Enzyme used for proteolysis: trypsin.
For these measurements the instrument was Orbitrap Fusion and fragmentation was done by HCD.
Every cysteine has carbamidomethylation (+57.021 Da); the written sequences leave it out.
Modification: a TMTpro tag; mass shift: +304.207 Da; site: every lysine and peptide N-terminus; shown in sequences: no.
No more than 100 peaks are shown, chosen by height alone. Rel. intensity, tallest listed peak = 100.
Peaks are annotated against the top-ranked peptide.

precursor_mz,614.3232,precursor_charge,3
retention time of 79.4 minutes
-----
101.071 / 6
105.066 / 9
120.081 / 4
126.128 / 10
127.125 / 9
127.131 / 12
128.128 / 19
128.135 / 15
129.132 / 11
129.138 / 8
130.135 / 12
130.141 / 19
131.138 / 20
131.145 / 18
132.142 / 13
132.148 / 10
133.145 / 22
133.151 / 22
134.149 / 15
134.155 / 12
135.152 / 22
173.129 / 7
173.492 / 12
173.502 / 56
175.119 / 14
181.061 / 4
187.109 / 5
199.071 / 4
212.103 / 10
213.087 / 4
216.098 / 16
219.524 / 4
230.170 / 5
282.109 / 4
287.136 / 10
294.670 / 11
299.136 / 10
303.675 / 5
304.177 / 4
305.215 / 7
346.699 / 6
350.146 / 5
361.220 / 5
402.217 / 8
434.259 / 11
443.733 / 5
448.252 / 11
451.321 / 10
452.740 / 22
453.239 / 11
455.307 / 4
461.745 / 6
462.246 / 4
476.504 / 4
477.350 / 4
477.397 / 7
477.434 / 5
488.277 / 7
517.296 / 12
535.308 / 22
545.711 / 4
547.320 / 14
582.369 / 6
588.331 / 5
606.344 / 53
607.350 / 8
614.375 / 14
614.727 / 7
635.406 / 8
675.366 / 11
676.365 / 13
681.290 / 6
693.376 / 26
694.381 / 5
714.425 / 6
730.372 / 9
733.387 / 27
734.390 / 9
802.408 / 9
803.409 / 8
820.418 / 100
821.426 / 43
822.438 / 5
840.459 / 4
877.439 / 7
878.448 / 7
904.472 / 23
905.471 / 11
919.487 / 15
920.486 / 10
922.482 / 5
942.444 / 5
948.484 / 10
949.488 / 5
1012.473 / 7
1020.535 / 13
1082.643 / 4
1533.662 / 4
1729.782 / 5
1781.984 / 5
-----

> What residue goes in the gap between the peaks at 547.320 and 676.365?
A gap of 129.045 fits glutamate (E), residue mass 129.043.

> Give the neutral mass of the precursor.
From (m/z − 1.00728) × 3 we get 1839.948 Da.

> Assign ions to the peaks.
175.119 y1, 361.220 y3, 448.252 y4, 547.320 y5, 676.365 y6, 733.387 y7, 820.418 y8, 919.487 y9, 1020.535 y10, 434.259 b1, 535.308 b2, 606.344 b3, 693.376 b4, 922.482 b6, 802.408 y8-H2O, 517.296 b2-H2O, 588.331 b3-H2O, 675.366 b4-H2O, 904.472 b6-H2O, 187.109 internal VS, 216.098 internal SQ, 287.136 internal ASQ, 101.071 immonium Q, 305.215 cleaved tag, 126.128 reporter ion, 127.125 reporter ion, 127.131 reporter ion, 128.128 reporter ion, 128.135 reporter ion, 129.132 reporter ion, 129.138 reporter ion, 130.135 reporter ion, 130.141 reporter ion, 131.138 reporter ion, 131.145 reporter ion, 132.142 reporter ion, 132.148 reporter ion, 133.145 reporter ion, 133.151 reporter ion, 134.149 reporter ion, 134.155 reporter ion, 135.152 reporter ion, 607.350 b3 iso1, 694.381 b4 iso1, 734.390 y7 iso1, 803.409 y8-H2O iso1, 821.426 y8 iso1, 905.471 b6-H2O iso1, 920.486 y9 iso1

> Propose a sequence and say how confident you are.
ETASQTVSGEVSSVR
Est. probability: 0.99

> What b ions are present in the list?
b1, b2, b3, b4 and b6.